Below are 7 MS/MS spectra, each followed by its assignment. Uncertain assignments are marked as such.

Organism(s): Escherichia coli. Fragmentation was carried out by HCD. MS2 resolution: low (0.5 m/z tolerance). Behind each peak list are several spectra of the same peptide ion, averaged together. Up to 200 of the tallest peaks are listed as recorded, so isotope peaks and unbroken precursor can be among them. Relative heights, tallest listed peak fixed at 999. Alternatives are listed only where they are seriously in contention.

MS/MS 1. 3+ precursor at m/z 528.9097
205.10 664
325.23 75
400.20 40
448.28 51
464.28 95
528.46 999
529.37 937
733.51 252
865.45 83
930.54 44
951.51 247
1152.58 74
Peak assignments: 733.51 = y6, 951.51 = y8, 1152.58 = y10, 205.10 = a2
ID: TMLSNSSMNTAHYK, probability 60%

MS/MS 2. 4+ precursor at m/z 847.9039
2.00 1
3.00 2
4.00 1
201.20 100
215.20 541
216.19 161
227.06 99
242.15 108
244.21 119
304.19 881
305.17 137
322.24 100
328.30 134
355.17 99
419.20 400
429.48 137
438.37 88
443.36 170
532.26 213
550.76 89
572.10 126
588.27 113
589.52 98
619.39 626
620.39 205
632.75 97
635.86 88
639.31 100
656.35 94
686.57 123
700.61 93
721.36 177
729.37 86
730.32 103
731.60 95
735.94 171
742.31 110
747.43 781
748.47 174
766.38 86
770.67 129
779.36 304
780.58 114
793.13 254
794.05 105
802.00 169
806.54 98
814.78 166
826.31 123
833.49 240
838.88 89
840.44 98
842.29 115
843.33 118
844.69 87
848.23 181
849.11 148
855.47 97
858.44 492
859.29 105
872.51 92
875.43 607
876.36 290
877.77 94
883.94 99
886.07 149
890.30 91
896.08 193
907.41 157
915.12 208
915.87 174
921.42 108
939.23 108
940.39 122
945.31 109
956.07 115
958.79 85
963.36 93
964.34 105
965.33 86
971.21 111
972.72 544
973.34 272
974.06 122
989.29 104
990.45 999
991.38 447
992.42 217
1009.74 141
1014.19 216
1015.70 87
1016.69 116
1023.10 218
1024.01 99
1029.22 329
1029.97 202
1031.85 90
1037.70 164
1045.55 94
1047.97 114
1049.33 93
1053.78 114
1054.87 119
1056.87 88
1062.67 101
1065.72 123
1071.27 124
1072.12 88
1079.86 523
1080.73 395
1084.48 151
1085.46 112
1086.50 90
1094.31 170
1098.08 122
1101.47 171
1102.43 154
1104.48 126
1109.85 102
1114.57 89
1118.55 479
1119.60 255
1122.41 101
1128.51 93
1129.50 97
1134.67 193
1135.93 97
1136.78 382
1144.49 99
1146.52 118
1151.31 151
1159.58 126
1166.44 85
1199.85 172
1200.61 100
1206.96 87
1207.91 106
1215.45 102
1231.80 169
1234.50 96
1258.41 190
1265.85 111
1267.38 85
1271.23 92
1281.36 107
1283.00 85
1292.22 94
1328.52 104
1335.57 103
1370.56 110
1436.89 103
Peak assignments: 304.19 = y2, 419.20 = y3, 532.26 = y4, 619.39 = y5, 747.43 = y6, 875.43 = y7, 990.45 = y8, 1118.55 = y9, 215.20 = b2, 328.30 = b3, 443.36 = b4, 793.13 = b13²⁺, 886.07 = b15²⁺, 1079.86 = b18²⁺, 1029.22 = b26³⁺, 729.37 = y6-H2O, 730.32 = y6-NH3, 858.44 = y7-NH3, 1101.47 = y9-NH3, 620.39 = y5 isotope, 748.47 = y6 isotope, 859.29 = y7-NH3 isotope, 876.36 = y7 isotope, 991.38 = y8 isotope, 1119.60 = y9 isotope
ID: TIIDIM[Oxidation]EMYHALHVSWSNLQDQQSIDER, probability 65% / TIIDIMEM[Oxidation]YHALHVSWSNLQDQQSIDER, probability 30%
Source protein: UPF0304 protein YfbU (yfbU, P0A8W8)

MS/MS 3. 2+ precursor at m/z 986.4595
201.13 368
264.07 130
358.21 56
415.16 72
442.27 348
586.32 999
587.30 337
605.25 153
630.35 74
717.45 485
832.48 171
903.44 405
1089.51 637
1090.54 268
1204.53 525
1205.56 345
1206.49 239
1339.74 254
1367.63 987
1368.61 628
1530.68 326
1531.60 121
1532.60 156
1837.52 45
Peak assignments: 586.32 = y6, 717.45 = y7, 832.48 = y8, 903.44 = y9, 1089.51 = y11, 1204.53 = y12, 1367.63 = y13, 1530.68 = y14, 201.13 = b2, 442.27 = b4, 605.25 = b5, 358.21 = y3-NH3, 415.16 = y4-NH3, 587.30 = y6 isotope, 1090.54 = y11 isotope, 1205.56 = y12 isotope, 1368.61 = y13 isotope, 1531.60 = y14 isotope
ID: SLLQYYDGEADMPGGLSR, probability 99%
Bonds covered: 9 of 17 | Source protein: Fe(3+) dicitrate transport protein FecA (fecA, P13036)

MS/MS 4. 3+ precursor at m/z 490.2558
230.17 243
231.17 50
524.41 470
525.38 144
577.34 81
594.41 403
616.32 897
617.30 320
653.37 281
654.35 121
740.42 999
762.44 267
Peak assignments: 524.41 = y4, 653.37 = y5, 740.42 = y6, 230.17 = b2, 616.32 = b6, 525.38 = y4 isotope, 617.30 = b6 isotope, 654.35 = y5 isotope
ID: TKAEADISEYITK, probability 90%
Bonds covered: 5 of 12 | Source protein: Protein GnsB (gnsB, P77695)

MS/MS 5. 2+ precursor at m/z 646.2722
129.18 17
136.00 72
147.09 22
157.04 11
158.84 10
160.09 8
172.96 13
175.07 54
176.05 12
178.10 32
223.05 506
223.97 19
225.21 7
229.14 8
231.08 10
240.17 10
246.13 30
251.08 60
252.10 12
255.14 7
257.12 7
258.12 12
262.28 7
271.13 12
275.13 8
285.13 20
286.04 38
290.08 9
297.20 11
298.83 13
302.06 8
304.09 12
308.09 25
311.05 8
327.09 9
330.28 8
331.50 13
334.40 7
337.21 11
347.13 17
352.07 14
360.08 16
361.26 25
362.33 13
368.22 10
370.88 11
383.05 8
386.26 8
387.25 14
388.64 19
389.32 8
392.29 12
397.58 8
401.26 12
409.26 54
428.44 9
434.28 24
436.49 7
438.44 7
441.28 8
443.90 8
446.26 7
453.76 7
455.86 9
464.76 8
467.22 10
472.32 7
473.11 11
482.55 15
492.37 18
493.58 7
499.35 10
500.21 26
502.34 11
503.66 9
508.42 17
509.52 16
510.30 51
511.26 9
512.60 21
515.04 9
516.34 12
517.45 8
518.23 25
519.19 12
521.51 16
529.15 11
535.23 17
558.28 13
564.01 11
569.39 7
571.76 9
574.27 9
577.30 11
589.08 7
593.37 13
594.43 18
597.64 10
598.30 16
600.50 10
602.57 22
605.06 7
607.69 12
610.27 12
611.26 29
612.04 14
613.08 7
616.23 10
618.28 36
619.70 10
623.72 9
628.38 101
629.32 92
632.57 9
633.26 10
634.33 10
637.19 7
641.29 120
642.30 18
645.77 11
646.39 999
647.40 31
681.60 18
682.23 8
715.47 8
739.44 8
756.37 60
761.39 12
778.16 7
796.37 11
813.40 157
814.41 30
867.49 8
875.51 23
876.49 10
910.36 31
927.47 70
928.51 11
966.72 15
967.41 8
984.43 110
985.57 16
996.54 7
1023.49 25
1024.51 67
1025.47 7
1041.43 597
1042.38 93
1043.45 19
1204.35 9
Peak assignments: 175.07 = y1, 246.13 = y2, 409.26 = y3, 510.30 = y4, 641.29 = y5, 756.37 = y6, 813.40 = y7, 927.47 = y8, 984.43 = y9, 1041.43 = y10, 251.08 = b2, 308.09 = b3, 910.36 = y8-NH3, 1023.49 = y10-H2O, 1024.51 = y10-NH3, 347.13 = b4-H2O, 518.23 = b6-H2O, 223.05 = a2, 136.00 = Imm-Y, 511.26 = y4 isotope, 642.30 = y5 isotope, 814.41 = y7 isotope, 928.51 = y8 isotope, 985.57 = y9 isotope, 1025.47 = y10-NH3 isotope, 1042.38 = y10 isotope
ID: SYGGNGDMTYAR, probability 99%
Bonds covered: 10 of 11 | Source protein: Outer membrane porin F (ompF, P02931)

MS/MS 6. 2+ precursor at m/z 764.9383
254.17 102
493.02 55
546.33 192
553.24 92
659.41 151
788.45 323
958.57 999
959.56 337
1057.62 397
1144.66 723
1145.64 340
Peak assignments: 546.33 = y6, 659.41 = y7, 788.45 = y8, 958.57 = y10, 1057.62 = y11, 1144.66 = y12, 254.17 = b3-H2O, 553.24 = b6-H2O, 959.56 = y10 isotope, 1145.64 = y12 isotope
ID: SLALSVGLELAGSGVR, probability 90%
Bonds covered: 6 of 15 | Source protein: 2,3-dihydro-2,3-dihydroxybenzoate dehydrogenase (entA, P15047)

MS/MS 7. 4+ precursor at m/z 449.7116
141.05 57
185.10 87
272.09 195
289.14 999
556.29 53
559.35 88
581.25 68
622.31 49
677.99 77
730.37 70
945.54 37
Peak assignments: 289.14 = y2, 622.31 = y5, 272.09 = y2-NH3
ID: TEKEWDKADAAFDNR, probability 60%